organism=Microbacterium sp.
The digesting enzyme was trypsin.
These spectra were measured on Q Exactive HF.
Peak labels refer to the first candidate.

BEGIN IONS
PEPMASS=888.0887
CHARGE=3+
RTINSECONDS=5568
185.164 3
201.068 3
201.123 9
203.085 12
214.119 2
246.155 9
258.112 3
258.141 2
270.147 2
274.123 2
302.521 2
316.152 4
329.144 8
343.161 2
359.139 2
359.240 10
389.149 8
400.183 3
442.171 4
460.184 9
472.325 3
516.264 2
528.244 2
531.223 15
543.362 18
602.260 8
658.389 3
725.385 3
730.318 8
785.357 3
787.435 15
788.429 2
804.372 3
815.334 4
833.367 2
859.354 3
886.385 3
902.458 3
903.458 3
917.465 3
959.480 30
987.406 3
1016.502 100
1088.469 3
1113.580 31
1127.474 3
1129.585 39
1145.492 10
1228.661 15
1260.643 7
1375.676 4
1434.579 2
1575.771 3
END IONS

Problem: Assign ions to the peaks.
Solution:
mz,ion
246.16,y2 +AR
359.24,y3 +L
472.33,y4 +L
543.36,y5 +A
658.39,y6 +D
787.44,y7 +E
902.46,y8 +D
959.48,y9 +G
1016.50,y10 +G
1129.59,y11 +L
1228.66,y12 +V
203.09,b2 +AM
274.12,b3 +A
389.15,b4 +D
460.18,b5 +A
531.22,b6 +A
602.26,b7 +A
730.32,b8 +Q
859.35,b9 +E
1088.47,b11 +QT
1145.49,b12 +G
442.17,b5-H2O
1127.47,b12-H2O
214.12,internal AAA
329.14,internal AQE
343.16,internal LGGD
400.18,internal AAQE
903.46,y8 iso1

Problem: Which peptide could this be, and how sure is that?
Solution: AMADAAAQEQTGMSAVLGGDEDALLAR (near certain)

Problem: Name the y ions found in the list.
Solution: y2, y3, y4, y5, y6, y7, y8, y9, y10, y11 and y12.